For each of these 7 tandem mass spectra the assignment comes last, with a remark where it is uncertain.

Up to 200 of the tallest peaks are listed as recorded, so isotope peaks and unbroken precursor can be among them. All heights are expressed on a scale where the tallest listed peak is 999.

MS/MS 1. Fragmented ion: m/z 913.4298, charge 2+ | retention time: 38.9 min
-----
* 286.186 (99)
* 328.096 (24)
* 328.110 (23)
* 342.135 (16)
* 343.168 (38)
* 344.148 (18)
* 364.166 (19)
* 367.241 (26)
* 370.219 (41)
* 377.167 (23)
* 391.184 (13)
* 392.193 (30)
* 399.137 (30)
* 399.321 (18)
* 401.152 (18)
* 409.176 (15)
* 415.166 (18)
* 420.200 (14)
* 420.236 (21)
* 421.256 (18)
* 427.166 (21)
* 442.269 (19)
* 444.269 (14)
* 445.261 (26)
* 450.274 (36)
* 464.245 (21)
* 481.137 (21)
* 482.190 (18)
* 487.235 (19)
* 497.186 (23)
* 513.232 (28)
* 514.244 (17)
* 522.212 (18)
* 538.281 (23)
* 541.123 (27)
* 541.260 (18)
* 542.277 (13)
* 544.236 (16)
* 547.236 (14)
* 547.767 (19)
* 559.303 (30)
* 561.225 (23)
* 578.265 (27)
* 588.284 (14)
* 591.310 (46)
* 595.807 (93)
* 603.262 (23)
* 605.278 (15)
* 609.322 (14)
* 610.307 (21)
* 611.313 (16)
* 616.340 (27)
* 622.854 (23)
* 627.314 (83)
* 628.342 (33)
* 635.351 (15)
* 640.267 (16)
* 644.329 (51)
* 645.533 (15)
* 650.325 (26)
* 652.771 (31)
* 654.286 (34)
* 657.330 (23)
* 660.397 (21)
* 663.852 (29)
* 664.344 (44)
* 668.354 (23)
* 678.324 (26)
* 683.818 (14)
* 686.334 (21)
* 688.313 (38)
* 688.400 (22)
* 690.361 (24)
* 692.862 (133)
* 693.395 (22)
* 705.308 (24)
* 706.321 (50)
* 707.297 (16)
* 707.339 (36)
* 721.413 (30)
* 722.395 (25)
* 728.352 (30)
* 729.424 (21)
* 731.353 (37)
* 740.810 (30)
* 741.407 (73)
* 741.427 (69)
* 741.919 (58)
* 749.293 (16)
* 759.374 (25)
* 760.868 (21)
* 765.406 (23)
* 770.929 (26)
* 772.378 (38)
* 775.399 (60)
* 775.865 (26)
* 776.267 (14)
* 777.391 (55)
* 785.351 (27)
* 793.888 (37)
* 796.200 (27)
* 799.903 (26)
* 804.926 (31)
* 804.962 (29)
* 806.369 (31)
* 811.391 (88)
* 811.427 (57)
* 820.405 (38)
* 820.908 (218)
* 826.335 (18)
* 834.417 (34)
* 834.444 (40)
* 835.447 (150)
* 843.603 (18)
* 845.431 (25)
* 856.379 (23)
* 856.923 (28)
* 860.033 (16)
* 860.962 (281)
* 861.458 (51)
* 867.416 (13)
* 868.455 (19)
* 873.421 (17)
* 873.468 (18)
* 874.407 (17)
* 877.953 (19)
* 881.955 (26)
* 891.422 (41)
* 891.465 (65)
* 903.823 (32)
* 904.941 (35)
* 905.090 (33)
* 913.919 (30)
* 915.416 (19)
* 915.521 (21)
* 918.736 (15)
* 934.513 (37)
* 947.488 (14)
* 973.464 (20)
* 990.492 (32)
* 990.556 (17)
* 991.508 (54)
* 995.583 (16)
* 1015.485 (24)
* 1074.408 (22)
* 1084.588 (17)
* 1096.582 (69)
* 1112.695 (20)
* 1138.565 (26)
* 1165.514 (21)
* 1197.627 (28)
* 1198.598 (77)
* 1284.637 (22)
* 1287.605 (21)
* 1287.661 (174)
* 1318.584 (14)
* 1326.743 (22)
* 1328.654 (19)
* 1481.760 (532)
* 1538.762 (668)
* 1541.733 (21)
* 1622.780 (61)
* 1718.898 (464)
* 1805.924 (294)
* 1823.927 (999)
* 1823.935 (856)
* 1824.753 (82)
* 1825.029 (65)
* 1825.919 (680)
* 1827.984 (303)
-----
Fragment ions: none
Shortlist: no reliable match
Observed mass: 1824.845 Da

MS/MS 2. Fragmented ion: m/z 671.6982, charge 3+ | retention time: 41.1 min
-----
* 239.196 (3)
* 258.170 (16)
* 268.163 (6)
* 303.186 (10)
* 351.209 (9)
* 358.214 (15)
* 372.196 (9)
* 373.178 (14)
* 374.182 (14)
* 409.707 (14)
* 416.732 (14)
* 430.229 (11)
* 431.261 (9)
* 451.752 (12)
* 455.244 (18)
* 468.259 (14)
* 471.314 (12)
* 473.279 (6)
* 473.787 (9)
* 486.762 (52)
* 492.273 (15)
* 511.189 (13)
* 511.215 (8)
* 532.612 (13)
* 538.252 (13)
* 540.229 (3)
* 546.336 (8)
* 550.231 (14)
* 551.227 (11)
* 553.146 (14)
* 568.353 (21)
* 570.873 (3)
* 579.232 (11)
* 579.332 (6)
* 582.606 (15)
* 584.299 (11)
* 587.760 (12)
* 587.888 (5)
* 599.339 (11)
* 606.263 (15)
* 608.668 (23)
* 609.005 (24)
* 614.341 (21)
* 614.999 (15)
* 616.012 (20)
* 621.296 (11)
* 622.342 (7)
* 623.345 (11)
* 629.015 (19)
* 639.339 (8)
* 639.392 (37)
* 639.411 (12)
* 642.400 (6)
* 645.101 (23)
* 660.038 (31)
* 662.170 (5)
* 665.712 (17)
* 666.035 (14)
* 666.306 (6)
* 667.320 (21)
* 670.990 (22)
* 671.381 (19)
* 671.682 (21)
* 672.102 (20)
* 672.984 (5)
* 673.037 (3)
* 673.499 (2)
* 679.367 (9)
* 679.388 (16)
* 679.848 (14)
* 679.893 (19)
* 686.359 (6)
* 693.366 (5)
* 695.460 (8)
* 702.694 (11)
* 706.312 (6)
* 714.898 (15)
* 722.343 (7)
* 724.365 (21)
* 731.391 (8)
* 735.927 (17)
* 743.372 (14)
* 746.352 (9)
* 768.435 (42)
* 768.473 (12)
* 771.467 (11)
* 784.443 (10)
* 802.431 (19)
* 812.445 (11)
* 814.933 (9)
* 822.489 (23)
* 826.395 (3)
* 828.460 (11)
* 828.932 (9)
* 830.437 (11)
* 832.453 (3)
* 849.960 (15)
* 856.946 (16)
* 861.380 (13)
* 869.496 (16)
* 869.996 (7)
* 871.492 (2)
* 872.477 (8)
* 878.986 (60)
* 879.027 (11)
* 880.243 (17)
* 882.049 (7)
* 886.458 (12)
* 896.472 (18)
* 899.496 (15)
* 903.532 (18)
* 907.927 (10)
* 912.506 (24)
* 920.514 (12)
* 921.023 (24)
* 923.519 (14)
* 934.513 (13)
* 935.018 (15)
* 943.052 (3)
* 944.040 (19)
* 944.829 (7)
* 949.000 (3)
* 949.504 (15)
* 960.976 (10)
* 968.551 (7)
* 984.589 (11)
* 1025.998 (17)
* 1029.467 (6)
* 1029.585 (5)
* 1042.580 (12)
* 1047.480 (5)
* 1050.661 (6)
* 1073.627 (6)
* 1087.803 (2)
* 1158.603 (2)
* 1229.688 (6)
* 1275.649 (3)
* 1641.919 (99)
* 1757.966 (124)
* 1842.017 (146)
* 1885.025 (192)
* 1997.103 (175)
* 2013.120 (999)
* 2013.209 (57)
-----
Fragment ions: 372.196 b3, 473.279 y4, 614.341 y10-NH3²⁺, 665.712 parent-H2O³⁺, 666.035 parent-NH3³⁺, 679.388 y11²⁺, 679.893 y11²⁺ isotope, 735.927 y12²⁺, 784.443 y13-NH3²⁺, 812.445 y14-H2O²⁺, 878.986 y15²⁺, 1029.585 b9, 1641.919 y14, 1885.025 y16
Shortlist:
* KQDGNILLFRPEENAIR	very low, 35%
* another sequence or form	medium, 65%
Observed mass: 2012.073 Da

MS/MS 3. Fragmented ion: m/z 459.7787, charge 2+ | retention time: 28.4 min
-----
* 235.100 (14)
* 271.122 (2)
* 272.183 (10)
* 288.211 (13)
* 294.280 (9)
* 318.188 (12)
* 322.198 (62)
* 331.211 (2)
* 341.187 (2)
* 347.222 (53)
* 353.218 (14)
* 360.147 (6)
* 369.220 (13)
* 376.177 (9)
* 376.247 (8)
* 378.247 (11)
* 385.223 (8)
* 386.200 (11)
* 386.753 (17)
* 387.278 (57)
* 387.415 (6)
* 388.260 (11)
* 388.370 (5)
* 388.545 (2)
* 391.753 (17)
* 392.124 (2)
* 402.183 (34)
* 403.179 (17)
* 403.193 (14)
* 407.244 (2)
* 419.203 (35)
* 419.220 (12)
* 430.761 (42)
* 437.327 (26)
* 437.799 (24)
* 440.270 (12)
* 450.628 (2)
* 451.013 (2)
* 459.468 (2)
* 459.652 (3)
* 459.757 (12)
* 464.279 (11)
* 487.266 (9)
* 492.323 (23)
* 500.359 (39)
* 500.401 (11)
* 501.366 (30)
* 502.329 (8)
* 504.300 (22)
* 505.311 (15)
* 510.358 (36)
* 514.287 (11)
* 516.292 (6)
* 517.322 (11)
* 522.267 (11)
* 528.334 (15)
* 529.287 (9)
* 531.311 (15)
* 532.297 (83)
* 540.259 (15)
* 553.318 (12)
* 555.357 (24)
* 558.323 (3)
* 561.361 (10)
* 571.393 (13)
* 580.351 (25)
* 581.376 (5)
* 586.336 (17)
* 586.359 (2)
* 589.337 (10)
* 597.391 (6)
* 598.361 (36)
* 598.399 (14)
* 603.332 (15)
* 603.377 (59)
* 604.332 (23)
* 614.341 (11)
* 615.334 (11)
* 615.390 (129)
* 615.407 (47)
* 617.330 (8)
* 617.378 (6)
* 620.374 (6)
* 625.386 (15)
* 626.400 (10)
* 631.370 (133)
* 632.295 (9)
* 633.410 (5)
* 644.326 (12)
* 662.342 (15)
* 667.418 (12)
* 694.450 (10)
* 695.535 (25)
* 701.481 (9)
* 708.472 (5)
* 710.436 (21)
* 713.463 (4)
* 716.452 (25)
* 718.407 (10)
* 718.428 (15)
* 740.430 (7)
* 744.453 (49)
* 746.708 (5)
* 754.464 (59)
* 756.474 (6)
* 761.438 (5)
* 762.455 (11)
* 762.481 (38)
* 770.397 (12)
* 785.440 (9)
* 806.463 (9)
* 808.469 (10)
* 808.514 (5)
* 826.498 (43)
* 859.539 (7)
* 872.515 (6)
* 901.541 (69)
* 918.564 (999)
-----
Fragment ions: 288.211 y2, 387.278 y3, 402.183 b3-NH3, 419.203 b3, 500.359 y4, 504.300 a4, 514.287 b4-H2O, 532.297 b4, 597.391 y5-H2O, 598.361 y5-NH3, 614.341 b5-NH3, 615.390 y5, 631.370 b5, 716.452 a6, 744.453 b6, 754.464 y6-NH3, 918.564 parent
Shortlist:
* FRDLVLR	medium, 70%
* another sequence or form	very low, 30%
Observed mass: 917.543 Da

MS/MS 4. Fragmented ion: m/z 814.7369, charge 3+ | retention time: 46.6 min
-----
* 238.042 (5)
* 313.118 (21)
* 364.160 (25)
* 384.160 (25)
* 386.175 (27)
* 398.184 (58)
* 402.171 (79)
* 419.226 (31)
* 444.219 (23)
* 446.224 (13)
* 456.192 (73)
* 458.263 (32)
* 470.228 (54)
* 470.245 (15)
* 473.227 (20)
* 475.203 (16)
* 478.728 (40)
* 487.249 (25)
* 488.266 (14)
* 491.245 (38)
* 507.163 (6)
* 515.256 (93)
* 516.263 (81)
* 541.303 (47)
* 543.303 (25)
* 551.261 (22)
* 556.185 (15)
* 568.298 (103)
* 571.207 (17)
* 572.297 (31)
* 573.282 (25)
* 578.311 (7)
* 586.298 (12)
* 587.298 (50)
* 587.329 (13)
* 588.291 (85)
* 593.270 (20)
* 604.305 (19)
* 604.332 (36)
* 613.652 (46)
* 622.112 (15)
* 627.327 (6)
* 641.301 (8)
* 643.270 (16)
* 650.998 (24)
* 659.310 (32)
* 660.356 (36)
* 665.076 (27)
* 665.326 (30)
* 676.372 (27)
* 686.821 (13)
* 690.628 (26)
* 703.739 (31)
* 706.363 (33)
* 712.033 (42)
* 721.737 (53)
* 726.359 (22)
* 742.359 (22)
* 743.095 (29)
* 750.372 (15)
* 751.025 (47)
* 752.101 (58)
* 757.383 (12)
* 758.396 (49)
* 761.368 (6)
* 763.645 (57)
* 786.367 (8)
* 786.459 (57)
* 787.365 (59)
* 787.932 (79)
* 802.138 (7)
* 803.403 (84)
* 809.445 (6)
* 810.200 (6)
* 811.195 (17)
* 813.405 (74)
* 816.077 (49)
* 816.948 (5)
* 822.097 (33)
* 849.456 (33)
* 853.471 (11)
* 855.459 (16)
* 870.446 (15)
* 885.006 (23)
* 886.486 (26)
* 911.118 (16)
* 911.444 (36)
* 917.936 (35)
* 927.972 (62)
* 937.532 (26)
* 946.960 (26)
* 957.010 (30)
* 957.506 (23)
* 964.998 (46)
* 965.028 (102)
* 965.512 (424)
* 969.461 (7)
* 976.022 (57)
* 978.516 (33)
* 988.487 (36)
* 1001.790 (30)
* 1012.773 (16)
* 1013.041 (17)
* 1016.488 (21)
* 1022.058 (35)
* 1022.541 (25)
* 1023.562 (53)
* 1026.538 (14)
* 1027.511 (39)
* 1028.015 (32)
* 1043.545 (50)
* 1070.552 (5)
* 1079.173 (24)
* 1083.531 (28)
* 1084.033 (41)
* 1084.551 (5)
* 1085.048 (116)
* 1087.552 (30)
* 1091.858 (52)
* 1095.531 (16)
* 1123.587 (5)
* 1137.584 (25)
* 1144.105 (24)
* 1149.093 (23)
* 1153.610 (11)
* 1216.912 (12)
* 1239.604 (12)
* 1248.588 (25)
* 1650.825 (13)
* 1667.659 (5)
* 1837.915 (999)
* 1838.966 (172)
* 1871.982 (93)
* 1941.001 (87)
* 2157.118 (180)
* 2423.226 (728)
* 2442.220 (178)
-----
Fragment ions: none
Shortlist: unassigned
Observed mass: 2441.189 Da

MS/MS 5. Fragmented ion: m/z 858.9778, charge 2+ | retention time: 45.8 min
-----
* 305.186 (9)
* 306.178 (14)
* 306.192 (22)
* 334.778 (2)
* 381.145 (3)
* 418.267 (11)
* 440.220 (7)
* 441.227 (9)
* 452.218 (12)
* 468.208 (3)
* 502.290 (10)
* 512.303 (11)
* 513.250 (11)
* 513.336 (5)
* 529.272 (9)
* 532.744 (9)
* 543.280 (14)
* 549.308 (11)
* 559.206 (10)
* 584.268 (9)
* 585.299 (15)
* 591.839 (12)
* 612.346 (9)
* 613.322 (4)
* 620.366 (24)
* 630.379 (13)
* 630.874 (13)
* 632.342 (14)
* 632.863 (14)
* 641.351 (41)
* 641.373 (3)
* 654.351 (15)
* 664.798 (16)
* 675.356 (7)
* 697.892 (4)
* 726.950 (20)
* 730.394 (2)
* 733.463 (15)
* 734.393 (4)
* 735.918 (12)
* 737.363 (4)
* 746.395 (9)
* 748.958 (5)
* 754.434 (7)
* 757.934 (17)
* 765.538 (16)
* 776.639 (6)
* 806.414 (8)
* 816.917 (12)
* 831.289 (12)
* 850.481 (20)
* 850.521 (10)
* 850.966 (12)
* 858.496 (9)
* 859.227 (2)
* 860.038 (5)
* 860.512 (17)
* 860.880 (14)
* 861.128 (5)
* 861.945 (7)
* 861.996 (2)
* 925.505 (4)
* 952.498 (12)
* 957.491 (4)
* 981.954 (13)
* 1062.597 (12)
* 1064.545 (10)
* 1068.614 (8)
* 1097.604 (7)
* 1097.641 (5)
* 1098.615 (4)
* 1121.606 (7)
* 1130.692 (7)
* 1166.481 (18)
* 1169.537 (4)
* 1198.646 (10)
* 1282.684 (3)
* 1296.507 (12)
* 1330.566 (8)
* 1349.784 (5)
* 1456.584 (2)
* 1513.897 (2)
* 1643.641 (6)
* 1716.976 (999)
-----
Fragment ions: 305.186 y3, 418.267 y4, 440.220 b4-H2O, 502.290 y5-NH3, 529.272 b5, 549.308 b10²⁺, 620.366 y6, 630.379 y12²⁺, 641.351 b12-H2O²⁺, 697.892 b13-H2O²⁺, 733.463 y7, 850.481 parent-NH3²⁺, 1097.604 b10, 1098.615 b10 isotope, 1198.646 b11, 1282.684 b12-NH3
Shortlist:
* LQSEAVREAITTITGK	medium, 75%
* another sequence or form	very low, 25%
Observed mass: 1715.941 Da

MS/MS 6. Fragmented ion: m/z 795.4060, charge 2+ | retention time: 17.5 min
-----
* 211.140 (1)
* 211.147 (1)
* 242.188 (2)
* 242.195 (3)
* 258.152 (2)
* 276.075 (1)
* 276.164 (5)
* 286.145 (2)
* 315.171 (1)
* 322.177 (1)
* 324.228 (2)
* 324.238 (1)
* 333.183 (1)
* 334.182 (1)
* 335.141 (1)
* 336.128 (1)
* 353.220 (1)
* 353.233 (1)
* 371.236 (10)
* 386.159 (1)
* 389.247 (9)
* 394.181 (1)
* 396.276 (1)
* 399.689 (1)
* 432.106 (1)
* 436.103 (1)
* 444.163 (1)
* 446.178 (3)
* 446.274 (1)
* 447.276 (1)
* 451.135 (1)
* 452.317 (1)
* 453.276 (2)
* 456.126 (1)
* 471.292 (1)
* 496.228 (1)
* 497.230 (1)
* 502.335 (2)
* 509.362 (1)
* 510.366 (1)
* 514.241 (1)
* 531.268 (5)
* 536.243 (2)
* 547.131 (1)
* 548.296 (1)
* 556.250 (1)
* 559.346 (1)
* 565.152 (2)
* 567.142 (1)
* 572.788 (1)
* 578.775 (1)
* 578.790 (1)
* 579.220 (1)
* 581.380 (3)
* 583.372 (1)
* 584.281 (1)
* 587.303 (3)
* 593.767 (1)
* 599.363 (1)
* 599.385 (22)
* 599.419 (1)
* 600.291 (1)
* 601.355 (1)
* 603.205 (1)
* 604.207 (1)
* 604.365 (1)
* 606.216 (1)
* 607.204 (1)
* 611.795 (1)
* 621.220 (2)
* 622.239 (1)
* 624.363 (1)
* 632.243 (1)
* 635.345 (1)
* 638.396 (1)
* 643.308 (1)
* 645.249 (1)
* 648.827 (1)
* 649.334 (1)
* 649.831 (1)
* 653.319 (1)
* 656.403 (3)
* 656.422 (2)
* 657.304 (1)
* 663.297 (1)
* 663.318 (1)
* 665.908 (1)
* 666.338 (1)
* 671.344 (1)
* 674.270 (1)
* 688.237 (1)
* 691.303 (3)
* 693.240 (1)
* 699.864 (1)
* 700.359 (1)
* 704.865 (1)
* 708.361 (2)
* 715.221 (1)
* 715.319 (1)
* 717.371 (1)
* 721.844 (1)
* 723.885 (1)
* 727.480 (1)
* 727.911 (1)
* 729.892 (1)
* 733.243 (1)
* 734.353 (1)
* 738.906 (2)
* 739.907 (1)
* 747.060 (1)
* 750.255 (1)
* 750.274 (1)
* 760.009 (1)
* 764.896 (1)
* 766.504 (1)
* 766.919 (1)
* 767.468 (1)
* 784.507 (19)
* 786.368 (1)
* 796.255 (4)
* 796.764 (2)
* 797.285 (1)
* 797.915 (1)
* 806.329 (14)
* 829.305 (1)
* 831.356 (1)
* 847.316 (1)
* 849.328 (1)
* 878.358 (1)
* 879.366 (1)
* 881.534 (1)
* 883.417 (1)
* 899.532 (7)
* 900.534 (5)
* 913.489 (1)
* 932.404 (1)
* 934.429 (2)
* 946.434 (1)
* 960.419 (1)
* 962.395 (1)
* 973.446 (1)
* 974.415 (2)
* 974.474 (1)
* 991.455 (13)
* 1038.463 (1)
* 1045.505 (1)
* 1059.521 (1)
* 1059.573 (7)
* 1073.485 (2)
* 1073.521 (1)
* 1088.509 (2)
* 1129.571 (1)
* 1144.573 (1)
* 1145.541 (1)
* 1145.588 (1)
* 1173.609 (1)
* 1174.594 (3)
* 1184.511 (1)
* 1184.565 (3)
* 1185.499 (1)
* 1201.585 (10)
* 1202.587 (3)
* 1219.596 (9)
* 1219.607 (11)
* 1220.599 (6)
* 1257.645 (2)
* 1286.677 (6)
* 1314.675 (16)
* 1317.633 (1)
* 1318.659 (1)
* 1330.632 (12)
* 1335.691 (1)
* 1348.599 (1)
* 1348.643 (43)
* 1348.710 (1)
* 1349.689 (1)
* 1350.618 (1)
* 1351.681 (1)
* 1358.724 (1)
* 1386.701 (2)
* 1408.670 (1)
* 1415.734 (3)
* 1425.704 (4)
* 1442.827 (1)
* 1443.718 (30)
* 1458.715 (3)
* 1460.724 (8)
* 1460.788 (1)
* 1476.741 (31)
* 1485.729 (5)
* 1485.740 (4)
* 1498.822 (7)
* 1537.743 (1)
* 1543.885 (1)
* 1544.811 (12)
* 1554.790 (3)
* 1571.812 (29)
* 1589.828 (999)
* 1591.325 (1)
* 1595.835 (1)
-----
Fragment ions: 242.188 b2, 353.220 b3-H2O, 371.236 b3, 453.276 b4-NH3, 648.827 b11-H2O²⁺, 649.334 b11-NH3²⁺, 649.831 b11-NH3²⁺ isotope, 699.864 b12-NH3²⁺, 708.361 b12²⁺, 974.474 y8-NH3, 1184.565 b10-NH3, 1201.585 b10, 1202.587 b10 isotope, 1219.607 y10, 1286.677 a11, 1314.675 b11, 1330.632 y11-H2O, 1348.643 y11, 1415.734 b12, 1458.715 y12-H2O, 1476.741 y12, 1589.828 parent
Shortlist:
* LKEVESREDDLTR	fairly high, 90%
Elemental formula: C65H112N20O26
Calculated monoisotopic mass: 1588.8057 Da
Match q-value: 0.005
Observed mass: 1588.797 Da

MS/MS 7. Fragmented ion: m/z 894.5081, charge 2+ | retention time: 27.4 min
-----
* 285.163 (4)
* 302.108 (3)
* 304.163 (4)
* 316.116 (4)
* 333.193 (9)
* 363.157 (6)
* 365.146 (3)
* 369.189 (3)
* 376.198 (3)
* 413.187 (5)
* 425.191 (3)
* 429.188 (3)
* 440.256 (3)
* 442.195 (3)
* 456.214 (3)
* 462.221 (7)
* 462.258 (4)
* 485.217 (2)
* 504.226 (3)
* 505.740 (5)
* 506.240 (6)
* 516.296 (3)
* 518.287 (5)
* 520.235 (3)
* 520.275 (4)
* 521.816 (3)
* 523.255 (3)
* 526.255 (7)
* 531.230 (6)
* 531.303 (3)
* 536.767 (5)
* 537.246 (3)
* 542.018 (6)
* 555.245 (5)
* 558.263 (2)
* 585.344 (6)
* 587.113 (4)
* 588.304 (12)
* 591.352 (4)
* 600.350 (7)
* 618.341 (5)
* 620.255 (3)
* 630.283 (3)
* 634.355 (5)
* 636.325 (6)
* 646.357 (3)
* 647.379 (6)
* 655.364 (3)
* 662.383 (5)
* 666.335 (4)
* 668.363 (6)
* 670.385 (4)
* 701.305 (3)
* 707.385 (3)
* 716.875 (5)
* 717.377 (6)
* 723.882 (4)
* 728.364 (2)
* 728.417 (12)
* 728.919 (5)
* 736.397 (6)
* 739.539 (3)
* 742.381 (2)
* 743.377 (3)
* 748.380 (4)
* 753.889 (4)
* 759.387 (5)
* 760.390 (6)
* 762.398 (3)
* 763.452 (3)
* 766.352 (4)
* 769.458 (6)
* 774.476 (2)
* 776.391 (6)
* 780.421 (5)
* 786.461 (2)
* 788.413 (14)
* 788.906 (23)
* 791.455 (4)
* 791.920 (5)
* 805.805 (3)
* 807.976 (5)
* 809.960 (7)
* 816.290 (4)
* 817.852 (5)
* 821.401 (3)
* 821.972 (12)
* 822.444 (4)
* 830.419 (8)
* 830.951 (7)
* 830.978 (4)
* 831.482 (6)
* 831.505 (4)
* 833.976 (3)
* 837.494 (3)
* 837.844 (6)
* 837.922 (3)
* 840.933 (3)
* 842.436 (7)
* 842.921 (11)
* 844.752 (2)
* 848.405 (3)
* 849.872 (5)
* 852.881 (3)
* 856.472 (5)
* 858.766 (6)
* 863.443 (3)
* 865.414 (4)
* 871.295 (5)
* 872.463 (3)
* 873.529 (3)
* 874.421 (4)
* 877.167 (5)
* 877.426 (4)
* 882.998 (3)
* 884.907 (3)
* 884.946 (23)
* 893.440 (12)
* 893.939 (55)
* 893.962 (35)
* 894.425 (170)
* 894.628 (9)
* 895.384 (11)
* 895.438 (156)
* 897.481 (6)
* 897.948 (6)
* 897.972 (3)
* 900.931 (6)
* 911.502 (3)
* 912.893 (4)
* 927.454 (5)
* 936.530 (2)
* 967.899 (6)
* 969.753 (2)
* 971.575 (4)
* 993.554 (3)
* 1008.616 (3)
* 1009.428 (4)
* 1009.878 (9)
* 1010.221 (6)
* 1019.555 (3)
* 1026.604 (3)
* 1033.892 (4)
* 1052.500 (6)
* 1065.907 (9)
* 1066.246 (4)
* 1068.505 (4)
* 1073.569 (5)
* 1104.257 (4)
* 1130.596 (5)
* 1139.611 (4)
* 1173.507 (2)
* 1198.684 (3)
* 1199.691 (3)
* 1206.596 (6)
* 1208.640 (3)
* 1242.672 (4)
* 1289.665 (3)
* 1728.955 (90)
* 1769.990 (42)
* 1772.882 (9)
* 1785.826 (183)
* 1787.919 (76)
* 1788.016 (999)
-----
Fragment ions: none
Shortlist: no peptide assigned
Observed mass: 1787.002 Da

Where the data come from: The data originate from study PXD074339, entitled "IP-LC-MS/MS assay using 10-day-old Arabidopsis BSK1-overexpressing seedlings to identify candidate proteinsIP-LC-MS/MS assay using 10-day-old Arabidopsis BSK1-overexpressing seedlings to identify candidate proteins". Organism of origin: Arabidopsis thaliana. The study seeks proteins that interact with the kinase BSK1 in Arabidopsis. Sample details: material: seedlings; time: 10 days; extract: anti-GFP immunoprecipitation. Digestion of the proteins employed trypsin. Spectra were acquired by CID fragmentation; the instrument was timsTOF Pro.